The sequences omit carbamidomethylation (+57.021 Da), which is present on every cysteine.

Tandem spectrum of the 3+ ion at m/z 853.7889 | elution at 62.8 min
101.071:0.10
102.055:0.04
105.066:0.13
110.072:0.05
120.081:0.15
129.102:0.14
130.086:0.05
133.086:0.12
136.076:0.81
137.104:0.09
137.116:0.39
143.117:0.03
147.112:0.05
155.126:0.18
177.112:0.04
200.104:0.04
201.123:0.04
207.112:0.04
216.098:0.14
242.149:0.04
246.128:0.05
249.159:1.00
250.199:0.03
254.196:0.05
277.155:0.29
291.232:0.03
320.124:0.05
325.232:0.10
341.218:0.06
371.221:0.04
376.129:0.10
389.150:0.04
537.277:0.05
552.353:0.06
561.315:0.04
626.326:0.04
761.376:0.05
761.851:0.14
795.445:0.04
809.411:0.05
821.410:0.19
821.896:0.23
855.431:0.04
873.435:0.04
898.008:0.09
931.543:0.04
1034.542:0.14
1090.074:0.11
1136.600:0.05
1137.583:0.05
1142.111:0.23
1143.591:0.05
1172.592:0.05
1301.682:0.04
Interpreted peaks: 155.126 (y1+ +K(+8.01)), 254.196 (y2+ +V), 325.232 (y3+ +A), 552.353 (y5+ +NI), 795.445 (y7+ +QD), 931.543 (y8+ +K(+8.01)), 898.008 (y15++), 1034.542 (y17++ +CI), 1142.111 (y19++ +SQ), 277.155 (b2+ +YI), 137.116 (y1-H2O+), 1090.074 (y18-NH3++), 249.159 (a2+), 201.123 (internal IS), 216.098 (internal SQ), 250.199 (internal IK(+8.01)), 376.129 (internal SQC), 389.150 (internal CID), 101.071 (immonium Q), 102.055 (immonium E), 136.076 (immonium Y)
ID: YISQCIDEIK(+8.01)QELK(+8.01)QDNIAVK(+8.01) 90%
Chemical formula: C92[13C]18H183N23[15N]6O37S
Share of listed intensity explained: 64%
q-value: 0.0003
From protein: AP-3 complex subunit delta-1 (AP3D1, O14617)
Residues: 35-55
Organism: Homo sapiens
Measured neutral mass: 2558.345 Da

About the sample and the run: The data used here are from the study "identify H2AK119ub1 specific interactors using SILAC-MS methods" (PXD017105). Taxonomy: Homo sapiens. Sample details: strain: HEK293T; material: nuclear extract pull-down; extract: mononucleosome pull-down, in-gel digest; bait: H2AK119ub1 mononucleosome and unmodified H2A mononucleosome mixed. Enzymatic digestion was performed using trypsin. Fragmentation was carried out by HCD, with Q Exactive as the instrument.